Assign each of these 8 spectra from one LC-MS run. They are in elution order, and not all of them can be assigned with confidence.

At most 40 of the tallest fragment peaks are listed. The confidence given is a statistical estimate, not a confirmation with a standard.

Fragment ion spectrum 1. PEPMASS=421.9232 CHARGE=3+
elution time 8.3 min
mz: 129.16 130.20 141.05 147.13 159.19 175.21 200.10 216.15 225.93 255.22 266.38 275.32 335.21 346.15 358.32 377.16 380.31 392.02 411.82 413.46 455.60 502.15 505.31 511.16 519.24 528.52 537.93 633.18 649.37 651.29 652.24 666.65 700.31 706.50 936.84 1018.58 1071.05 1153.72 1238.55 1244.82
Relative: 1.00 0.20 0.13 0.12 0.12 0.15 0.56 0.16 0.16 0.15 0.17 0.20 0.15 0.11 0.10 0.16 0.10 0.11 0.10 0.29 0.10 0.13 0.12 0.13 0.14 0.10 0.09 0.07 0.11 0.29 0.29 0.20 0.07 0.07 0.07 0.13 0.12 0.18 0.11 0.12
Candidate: no reliable match

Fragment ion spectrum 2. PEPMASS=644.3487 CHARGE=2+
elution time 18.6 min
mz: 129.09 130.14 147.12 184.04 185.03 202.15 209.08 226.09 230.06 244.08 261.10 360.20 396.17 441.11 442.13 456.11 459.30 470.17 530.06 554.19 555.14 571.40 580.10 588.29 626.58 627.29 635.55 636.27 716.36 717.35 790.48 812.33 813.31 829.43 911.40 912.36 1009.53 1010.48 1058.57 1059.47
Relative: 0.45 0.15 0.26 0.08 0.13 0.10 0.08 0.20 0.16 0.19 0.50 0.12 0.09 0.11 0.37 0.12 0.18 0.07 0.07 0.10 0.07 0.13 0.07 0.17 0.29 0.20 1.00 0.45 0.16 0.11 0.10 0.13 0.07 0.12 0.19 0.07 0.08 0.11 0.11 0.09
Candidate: QTNLDEKQLAK (70%); else KTPLNTDGTNVK (15%)
The fragments do not clearly separate these candidates.
Peak identities, assuming the first:
parent-H2O²⁺ 635.55
y(1)-H2O 129.09
parent-NH3²⁺ 636.27
y(1) 147.12
y(4) 459.30
b(2) 230.06
y(6) 716.36
b(7)-NH3 812.33
b(10)²⁺ or y(10)-H2O²⁺ 571.40
b(7) 829.43
y(9) 1058.57
a(2) 202.15
b(5)-H2O 554.19
y(9) M+1 1059.47
y(9)²⁺ 530.06
b(7)-NH3 M+1 813.31

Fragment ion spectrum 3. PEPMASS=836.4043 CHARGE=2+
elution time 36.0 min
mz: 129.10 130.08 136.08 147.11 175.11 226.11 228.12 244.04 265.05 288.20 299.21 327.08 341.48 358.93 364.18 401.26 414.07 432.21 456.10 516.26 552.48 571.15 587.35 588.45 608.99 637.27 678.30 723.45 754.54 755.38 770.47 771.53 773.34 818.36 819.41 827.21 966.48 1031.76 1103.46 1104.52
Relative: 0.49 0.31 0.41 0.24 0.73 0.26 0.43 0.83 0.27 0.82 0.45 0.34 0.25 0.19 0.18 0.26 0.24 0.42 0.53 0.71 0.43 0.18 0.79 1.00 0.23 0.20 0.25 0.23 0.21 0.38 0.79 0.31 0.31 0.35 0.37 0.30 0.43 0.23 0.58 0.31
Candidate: YYELHETVGTGGFAK (98%)
Chemical formula: C77H110N18O24; Precursor error: +0.0 ppm; Protein: Maternal embryonic leucine zipper kinase (melk, Q91821)
Peak identities:
y(11) 1103.46
b(3) 456.10
y(1)-H2O 129.10
a(2) 299.21
y(11)²⁺ 552.48
y(10) 966.48
b(2) 327.08
y(11) M+1 1104.52
parent-H2O²⁺ 827.21
a(5) 678.30
y(1) 147.11
y(12)²⁺ 608.99
b(14)-H2O²⁺ or y(14)²⁺ 754.54
y(7) 637.27

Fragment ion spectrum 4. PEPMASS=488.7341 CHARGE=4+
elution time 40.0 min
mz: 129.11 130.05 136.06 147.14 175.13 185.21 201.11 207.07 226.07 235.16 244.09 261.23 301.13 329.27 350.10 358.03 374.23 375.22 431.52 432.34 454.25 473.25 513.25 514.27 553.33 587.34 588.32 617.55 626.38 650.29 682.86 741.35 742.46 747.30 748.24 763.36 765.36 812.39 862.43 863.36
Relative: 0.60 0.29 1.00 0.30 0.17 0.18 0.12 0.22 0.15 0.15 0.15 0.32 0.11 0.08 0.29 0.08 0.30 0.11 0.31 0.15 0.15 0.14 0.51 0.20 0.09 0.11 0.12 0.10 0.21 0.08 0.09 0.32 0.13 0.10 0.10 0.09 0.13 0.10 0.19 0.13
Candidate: YYHDWNDKEIDVLNK (99%)
Chemical formula: C89H126N22O28; Precursor error: -2.0 ppm; Protein: Obg-like ATPase 1 (ola1, Q7ZWM6)
Peak identities:
immonium Y 136.06
y(1)-H2O 129.11
y(2) 261.23
y(1) 147.14
y(3) 374.23
b(9)²⁺ 626.38
y(4) 473.25
b(5) 765.36
y(5) 588.32
b(5)-H2O 747.30
b(10)²⁺ 682.86

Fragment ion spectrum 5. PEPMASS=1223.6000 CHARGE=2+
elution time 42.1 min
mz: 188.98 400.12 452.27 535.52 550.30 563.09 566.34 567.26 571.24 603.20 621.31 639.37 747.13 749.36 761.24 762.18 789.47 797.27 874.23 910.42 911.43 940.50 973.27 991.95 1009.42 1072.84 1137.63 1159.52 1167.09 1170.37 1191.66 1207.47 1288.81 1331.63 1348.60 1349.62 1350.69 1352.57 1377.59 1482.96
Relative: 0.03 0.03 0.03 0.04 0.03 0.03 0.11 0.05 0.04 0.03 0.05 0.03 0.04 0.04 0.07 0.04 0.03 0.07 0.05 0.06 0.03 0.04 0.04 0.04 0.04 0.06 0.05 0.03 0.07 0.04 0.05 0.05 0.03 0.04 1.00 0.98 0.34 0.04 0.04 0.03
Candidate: not identified

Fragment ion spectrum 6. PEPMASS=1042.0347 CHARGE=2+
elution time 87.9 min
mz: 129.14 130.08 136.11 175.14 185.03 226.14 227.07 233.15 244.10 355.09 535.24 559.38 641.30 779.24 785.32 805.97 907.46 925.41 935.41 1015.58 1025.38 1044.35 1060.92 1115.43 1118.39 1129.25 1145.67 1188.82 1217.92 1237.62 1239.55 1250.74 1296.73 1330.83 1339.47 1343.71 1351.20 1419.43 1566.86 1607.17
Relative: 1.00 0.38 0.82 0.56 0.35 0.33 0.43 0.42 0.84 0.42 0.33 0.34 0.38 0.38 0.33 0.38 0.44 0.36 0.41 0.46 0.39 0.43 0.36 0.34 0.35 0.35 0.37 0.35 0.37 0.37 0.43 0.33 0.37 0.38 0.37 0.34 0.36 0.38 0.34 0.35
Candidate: no reliable match

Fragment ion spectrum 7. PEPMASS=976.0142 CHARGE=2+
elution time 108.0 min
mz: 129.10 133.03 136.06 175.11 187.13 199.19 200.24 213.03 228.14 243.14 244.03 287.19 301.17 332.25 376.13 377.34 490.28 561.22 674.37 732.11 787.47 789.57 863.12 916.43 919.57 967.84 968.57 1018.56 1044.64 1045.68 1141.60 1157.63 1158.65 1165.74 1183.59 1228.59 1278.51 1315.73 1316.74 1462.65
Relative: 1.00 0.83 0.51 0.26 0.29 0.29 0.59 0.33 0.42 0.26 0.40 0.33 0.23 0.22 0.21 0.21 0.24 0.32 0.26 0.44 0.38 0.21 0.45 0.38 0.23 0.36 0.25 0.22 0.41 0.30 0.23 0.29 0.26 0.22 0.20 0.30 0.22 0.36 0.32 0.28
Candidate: unidentified

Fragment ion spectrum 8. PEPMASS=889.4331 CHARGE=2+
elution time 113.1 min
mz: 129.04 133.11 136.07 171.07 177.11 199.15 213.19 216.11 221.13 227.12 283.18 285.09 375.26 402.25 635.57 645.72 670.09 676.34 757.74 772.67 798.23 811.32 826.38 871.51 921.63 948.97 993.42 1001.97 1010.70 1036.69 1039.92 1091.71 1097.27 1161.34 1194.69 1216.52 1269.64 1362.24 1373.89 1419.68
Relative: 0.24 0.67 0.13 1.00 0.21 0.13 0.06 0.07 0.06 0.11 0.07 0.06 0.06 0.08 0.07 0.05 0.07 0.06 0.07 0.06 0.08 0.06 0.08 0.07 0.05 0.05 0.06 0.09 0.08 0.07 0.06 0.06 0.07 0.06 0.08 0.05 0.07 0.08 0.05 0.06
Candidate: unassigned

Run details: The sample was sourced from Xenopus laevis. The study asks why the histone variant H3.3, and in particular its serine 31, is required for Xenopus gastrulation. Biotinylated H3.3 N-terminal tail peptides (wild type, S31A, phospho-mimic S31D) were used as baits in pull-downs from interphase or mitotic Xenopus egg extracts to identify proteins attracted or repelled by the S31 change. Sample details: material: egg extract; extract: biotinylated H3.3 N-terminal tail peptide pull-down, streptavidin beads. Proteolysis was carried out with trypsin. Run on Orbitrap Fusion, fragmented with HCD. Fragment m/z values are accurate only to about 0.5.